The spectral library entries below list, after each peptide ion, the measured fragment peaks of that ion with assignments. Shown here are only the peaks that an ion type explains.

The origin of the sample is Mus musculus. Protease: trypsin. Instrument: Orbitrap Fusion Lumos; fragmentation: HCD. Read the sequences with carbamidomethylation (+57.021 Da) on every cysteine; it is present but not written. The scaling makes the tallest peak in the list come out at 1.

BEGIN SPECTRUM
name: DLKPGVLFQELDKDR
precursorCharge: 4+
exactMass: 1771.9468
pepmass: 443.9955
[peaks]
155.081 : 0.20 <int. PG>
175.119 : 0.52 <y1>
201.123 : 0.56 <a2>
229.118 : 0.09 <b2>
254.150 : 0.34 <int. PGV>
258.110 : 0.11 <int. QE>
276.134 : 0.25 <int. FQ>
382.248 : 0.17 <int. KPGV>
405.180 : 0.15 <int. FQE>
418.242 : 0.38 <y3>
452.232 : 0.19 <y7^2>
493.275 : 0.12 <b5-18>
511.287 : 0.40 <b5>
525.765 : 1.00 <y8^2>
533.269 : 0.42 <y4>
582.311 : 0.27 <y9^2>
610.355 : 0.56 <b6>
646.353 : 0.44 <y5>
708.873 : 0.12 <y12^2>
757.391 : 0.14 <y6-18>
775.395 : 0.97 <y6>
886.436 : 0.23 <y7-17>
903.453 : 0.39 <y7>
1050.525 : 0.13 <y8>
END SPECTRUM
Reliability: very strong, 99%

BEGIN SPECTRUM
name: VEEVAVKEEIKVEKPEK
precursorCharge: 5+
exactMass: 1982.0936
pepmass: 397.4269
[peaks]
201.123 : 1.00 <a2>
229.117 : 0.24 <b2>
258.144 : 0.24 <y2-18>
340.149 : 0.26 <b3-18>
373.207 : 0.98 <y3>
501.300 : 0.27 <y4>
509.632 : 0.41 <y13^3>
614.840 : 0.35 <y10^2>
630.352 : 0.55 <y5>
670.376 : 0.22 <y11-17^2>
678.889 : 0.70 <y11^2>
729.413 : 0.73 <y6>
857.503 : 0.29 <y7>
END SPECTRUM
Reliability: very strong, 99%